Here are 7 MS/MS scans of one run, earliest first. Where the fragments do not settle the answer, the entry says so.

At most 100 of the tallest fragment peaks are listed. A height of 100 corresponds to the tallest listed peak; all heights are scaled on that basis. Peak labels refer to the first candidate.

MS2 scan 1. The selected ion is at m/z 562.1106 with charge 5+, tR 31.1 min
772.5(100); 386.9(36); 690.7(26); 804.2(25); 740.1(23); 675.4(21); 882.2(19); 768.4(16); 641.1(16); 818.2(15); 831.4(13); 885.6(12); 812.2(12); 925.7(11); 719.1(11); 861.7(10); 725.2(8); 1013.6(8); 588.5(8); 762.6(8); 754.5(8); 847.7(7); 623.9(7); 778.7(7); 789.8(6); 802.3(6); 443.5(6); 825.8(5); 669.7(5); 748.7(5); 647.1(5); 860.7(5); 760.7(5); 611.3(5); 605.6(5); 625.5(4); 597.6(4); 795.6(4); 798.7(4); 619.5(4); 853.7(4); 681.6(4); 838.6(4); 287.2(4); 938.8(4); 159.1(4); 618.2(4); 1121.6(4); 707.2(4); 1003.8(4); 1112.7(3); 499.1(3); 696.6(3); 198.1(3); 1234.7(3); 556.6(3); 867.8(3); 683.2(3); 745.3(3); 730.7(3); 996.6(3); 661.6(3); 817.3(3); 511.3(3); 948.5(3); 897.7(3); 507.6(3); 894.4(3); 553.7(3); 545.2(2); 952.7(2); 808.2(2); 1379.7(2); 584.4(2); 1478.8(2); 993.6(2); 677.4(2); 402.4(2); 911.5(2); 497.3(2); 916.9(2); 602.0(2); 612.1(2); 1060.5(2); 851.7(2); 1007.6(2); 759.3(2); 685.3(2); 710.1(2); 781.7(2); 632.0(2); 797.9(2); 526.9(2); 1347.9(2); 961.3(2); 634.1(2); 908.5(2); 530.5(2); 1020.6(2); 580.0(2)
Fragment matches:
  772.5 y7+
  386.9 y7++
  740.1 y14-H2O++ or b22+++
  675.4 y6+
  641.1 b19+++
  818.2 y15-H2O++
  831.4 y23+++
  885.6 y8+
  1013.6 y9+
  588.5 y5+
  762.6 b15++
  754.5 y7-H2O+
  159.1 b2+
  1112.7 y10+
  198.1 b3-H2O+
  996.6 y9-NH3+
  1020.6 b11-H2O+
Peptide call: ASGVSATLLTHDRDVAVVQLPSGEVKR as its M+1 isotope, probability 0.99

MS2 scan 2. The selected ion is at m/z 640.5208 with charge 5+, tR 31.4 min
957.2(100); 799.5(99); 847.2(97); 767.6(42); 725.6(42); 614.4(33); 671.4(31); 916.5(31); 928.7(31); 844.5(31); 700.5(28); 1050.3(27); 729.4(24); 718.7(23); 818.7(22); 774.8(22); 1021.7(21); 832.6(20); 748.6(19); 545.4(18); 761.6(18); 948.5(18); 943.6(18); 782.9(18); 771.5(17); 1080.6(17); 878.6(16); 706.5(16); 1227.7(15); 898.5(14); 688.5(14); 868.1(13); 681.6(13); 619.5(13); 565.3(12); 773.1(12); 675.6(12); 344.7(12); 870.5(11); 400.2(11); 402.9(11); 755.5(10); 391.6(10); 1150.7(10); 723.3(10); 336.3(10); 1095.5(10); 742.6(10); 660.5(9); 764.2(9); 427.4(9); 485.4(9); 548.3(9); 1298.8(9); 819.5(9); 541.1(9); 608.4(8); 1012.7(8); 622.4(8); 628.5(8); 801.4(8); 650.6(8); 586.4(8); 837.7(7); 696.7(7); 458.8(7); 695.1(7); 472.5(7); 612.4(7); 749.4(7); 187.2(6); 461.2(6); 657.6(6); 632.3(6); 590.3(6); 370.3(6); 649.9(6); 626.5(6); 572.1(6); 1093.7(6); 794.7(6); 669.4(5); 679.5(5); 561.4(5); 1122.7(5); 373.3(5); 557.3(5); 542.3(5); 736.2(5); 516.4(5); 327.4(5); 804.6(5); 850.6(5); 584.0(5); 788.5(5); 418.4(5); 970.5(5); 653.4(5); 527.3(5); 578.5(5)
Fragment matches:
  957.2 y17++
  799.5 b7+
  847.2 y15++
  767.6 y22+++
  614.4 b5+
  671.4 b6+
  928.7 y16++
  844.5 y7+
  1050.3 y19++
  818.7 y14++
  1021.7 y18++
  748.6 y21+++
  545.4 y4+
  943.6 y8+
  771.5 a7+
  1080.6 y9+
  1227.7 y10+
  898.5 b8+
  681.6 y18+++
  619.5 y16+++
  565.3 y15+++
  773.1 b16-H2O++
  870.5 a8+
  400.2 b7++ or y3-NH3+
  755.5 y6-H2O+
  1150.7 y22++
  336.3 b6++
  660.5 y5+
  485.4 b4+
  1298.8 y11+
  541.1 y9++
  1012.7 b10+ or y18-H2O++
  472.5 y8++
  1093.7 y20++
  653.4 b6-H2O+
  527.3 y4-H2O+
Peptide call: LRTNEGQVGGSGEGYGAEHAFHVALDKLER as its M+1 isotope, probability 0.99

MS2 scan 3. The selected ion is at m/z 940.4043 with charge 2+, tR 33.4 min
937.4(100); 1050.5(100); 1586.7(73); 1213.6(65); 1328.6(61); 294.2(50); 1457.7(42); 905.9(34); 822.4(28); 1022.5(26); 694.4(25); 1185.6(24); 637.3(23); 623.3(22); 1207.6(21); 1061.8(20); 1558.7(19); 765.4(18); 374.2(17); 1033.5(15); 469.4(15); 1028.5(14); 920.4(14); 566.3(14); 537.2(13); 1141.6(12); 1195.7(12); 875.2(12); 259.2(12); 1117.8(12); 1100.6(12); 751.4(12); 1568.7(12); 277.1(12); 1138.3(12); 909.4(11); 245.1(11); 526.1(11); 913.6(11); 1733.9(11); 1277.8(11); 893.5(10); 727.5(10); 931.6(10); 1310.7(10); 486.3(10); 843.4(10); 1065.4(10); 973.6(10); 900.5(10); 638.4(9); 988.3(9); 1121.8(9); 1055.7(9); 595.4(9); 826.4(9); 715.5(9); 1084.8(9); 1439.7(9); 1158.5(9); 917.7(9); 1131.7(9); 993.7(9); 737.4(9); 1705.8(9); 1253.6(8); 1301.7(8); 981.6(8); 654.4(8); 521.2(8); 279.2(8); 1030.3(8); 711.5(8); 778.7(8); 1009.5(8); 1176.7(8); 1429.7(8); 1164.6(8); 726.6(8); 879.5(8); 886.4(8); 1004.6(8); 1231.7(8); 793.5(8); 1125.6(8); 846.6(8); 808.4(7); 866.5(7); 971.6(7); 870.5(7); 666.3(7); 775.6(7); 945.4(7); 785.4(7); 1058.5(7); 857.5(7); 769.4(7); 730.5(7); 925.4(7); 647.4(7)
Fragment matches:
  937.4 b8+
  1050.5 b9+
  1586.7 b13+
  1213.6 b10+
  1328.6 b11+
  294.2 y2+
  1457.7 b12+
  822.4 b7+
  1022.5 a9+
  694.4 b6+
  1185.6 a10+
  623.3 b5+
  1558.7 a13+
  1033.5 b9-NH3+
  469.4 b8++
  920.4 b8-NH3+
  1568.7 b13-H2O+
  277.1 y2-NH3+
  909.4 a8+
  1733.9 b14+
  931.6 p-H2O++
  486.3 b4+
  595.4 a5+
  1439.7 b12-H2O+
  1705.8 a14+
  1429.7 a12+
  666.3 a6+
  1058.5 y8+
  925.4 y7-H2O+
Peptide call: DAIE[+57.0215]HAQDLYDEEFQ, probability 0.25; else D[+57.0215]AIEHAQDLYDEEFQ, probability 0.20; else DAIEH[+57.0215]AQDLYDEEFQ, probability 0.20
Positional isomers that this scan does not fully resolve.

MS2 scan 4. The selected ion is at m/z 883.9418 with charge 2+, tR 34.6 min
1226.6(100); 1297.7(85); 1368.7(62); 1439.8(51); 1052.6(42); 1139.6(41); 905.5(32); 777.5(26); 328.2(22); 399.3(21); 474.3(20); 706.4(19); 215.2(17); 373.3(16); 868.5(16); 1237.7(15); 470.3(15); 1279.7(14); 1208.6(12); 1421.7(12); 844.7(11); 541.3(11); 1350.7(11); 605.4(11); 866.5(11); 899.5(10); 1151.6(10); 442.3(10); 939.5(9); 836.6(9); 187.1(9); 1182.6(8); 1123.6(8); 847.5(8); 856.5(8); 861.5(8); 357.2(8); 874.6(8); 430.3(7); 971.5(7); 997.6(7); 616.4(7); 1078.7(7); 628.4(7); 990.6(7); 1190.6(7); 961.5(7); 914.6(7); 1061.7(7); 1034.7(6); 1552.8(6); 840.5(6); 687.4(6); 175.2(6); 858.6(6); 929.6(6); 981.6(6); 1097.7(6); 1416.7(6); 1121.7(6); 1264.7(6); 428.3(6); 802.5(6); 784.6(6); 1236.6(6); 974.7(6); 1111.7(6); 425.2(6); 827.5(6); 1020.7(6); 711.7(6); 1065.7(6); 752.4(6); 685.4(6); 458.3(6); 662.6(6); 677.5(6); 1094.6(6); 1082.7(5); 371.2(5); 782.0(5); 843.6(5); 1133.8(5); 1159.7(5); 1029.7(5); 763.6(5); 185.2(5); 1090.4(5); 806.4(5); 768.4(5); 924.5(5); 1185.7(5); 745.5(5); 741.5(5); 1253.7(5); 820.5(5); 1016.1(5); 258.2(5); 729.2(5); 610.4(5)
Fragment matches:
  1226.6 y11+
  1297.7 y12+
  1368.7 y13+
  1439.8 y14+
  1052.6 y9+
  1139.6 y10+
  905.5 y8+
  777.5 y7+
  328.2 b3+
  399.3 b4+
  706.4 y6+
  215.2 b2+
  470.3 b5+
  1279.7 y12-H2O+
  1208.6 y11-H2O+
  1421.7 y14-H2O+
  541.3 b6+
  1350.7 y13-H2O+
  605.4 y5+
  442.3 a5+
  187.1 a2+
  357.2 y3+
  628.4 b7+
  990.6 b10+
  1061.7 b11+
  1552.8 y15+
  687.4 a8+
  1121.7 y10-H2O+
  458.3 y4+
  371.2 a4+
  610.4 b7-H2O+
Peptide call: DVIAAASSFQATM[+15.9949]TPAR[+14.0157], probability 0.60; else DVIAAASSFQATMTP[+15.9949]AR[+14.0157], probability 0.05
Positional isomers that this scan does not fully resolve.

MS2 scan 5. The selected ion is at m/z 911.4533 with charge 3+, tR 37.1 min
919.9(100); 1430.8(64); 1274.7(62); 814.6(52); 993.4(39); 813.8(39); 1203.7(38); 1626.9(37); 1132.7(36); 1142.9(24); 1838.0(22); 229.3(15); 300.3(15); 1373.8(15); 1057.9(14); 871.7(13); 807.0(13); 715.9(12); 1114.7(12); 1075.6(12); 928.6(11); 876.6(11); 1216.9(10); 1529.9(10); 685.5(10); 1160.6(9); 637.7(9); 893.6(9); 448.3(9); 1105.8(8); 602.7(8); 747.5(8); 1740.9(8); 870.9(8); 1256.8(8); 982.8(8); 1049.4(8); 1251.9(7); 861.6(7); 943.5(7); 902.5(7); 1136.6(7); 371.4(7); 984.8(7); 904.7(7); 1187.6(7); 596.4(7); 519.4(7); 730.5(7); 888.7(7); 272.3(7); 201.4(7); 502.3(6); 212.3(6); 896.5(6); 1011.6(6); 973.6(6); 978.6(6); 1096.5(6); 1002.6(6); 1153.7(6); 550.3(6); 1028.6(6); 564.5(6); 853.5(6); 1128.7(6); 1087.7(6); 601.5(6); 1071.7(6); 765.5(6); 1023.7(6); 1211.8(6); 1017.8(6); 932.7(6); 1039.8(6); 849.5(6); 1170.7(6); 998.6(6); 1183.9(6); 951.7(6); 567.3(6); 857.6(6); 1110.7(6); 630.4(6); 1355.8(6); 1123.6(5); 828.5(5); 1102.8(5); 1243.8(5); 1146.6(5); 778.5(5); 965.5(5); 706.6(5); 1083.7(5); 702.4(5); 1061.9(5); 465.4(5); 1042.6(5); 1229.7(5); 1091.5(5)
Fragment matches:
  919.9 y18++
  1430.8 y14+
  1274.7 y12+
  993.4 y19++
  813.8 y16++
  1203.7 y11+
  1626.9 y16+
  1132.7 y10+
  1142.9 y22++
  1838.0 y18+
  229.3 b2+
  300.3 b3+
  1373.8 y13+
  1057.9 y20++
  715.9 y14++
  1114.7 y21++
  1075.6 y9+
  928.6 y8+
  1216.9 y23++
  1529.9 y15+
  685.5 y6+
  893.6 b18-H2O++
  1105.8 y21-H2O++
  602.7 y11++
  747.5 b7+
  1740.9 y17+
  870.9 y17++
  1256.8 y12-H2O+
  902.5 b18++
  371.4 y3+
  730.5 b7-NH3+
  1355.8 y13-H2O+
Peptide call: VEAFGNEFPNPVGVAAGFDKNAEVPR as its M+1 isotope, probability 0.99

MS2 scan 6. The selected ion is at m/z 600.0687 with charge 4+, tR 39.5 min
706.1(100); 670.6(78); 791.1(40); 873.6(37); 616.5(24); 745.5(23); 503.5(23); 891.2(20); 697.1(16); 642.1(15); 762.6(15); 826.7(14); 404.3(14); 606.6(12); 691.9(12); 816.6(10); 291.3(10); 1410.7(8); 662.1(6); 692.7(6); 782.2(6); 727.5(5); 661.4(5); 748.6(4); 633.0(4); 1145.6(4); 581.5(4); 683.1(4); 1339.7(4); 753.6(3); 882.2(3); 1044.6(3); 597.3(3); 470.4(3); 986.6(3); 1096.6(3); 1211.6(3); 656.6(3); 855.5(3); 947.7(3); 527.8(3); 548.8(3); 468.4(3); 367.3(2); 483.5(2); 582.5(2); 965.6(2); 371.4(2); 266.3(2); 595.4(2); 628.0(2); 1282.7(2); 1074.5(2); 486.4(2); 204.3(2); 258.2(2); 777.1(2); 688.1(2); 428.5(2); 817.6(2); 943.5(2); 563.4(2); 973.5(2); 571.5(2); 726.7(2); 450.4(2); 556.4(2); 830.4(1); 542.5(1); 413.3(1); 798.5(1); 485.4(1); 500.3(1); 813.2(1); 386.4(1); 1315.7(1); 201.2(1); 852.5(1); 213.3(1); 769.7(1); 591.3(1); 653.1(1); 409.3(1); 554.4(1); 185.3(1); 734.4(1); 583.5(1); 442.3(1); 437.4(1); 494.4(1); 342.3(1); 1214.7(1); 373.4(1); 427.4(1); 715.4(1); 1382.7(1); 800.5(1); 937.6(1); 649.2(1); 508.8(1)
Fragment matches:
  706.1 b14++
  670.6 b13++
  791.1 b16++
  873.6 y9+
  616.5 y6+
  745.5 y7+
  503.5 y5+
  891.2 b18++
  697.1 b14-H2O++ or b21-H2O+++
  642.1 b12++ or y14-H2O++
  762.6 b15++
  826.7 b17++
  404.3 y4+
  606.6 b11++
  816.6 y8+
  291.3 y3+
  1410.7 b14+
  727.5 y7-H2O+
  661.4 b13-H2O++
  633.0 b12-H2O++
  581.5 b6+
  1339.7 b13+
  753.6 b15-H2O++
  882.2 b18-H2O++
  1044.6 b21-H2O++
  986.6 y10+
  1096.6 b10+
  1211.6 b11+
  855.5 y9-H2O+
  468.4 b5+
  367.3 b4+
  483.5 b9++
  965.6 b9+
  266.3 b3+
  1282.7 b12+
  486.4 y5-NH3+
  817.6 y8+ isotope
Peptide call: AGHTTIDRIMDAGALGAEIVLSGK as its M+1 isotope, probability 0.99

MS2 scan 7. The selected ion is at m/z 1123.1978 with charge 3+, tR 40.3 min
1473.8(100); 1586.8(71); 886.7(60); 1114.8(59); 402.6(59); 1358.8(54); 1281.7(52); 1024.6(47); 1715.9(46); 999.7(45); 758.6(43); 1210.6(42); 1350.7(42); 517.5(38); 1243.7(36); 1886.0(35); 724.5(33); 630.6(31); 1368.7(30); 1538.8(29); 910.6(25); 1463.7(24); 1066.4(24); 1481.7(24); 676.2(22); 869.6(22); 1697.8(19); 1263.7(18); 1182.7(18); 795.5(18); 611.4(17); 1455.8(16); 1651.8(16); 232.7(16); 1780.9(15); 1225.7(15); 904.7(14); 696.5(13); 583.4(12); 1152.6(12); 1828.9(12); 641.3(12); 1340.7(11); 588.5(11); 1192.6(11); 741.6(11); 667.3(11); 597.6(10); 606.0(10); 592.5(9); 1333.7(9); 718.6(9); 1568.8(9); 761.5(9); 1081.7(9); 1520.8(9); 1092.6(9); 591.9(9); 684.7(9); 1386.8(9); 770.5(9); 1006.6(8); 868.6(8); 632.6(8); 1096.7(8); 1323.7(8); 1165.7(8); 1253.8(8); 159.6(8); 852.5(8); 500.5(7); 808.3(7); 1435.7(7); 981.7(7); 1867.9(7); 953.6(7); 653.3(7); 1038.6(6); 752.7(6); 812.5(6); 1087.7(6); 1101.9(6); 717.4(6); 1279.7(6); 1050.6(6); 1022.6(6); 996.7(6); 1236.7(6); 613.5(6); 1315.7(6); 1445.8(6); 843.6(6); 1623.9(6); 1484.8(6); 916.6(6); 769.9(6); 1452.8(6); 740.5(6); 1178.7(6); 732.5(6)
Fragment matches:
  1473.8 y13+
  1586.8 y14+
  886.7 y8+
  1114.8 y10+
  402.6 y4+
  1358.8 y12+
  1281.7 b12+
  1024.6 b10+
  1715.9 y15+
  999.7 y9+
  758.6 y7+
  1210.6 b11+
  1350.7 b13-H2O+
  517.5 y5+
  1243.7 y11+
  1886.0 y17+
  724.5 b7+
  630.6 y6+
  1368.7 b13+
  1538.8 b15+
  910.6 b9+
  1463.7 b14-H2O+
  1481.7 b14+
  869.6 y8-NH3+
  1263.7 b12-H2O+
  1182.7 a11+
  795.5 b8+
  611.4 b6+
  1455.8 y13-H2O+
  1651.8 b16+
  1780.9 b17+
  1225.7 y11-H2O+
  696.5 a7+
  583.4 a6+
  1828.9 y16+
  641.3 b12++
  1340.7 y12-H2O+ or a13+
  1192.6 b11-H2O+
  741.6 b14++ or y7-NH3+
  606.0 b11++
  1520.8 b15-H2O+
  1006.6 b10-H2O+
  868.6 y8-H2O+
  1096.7 y10-H2O+
  1253.8 a12+
  981.7 y9-H2O+
  613.5 y6-NH3+
  769.9 b15++
  740.5 y7-H2O+
Peptide call: ATGEDHIADNWASLGLELDDEDIQQIDGLGR as its M+1 isotope, probability 0.99

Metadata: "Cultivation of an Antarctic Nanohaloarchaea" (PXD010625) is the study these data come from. Recorded for this sample: run type: fraction series; organism: Candidatus Nanohaloarchaeum antarcticus with Halorubrum lacusprofundi (enrichment co-culture); material: cells (whole cell protein extract); extract: SDS-PAGE gel slice, in-gel trypsin digest; fraction: gel slice below 52 kDa. Enzymatic digestion was performed using trypsin. The instrument used was Orbitrap Fusion Lumos. Fragment m/z values are accurate only to about 0.5.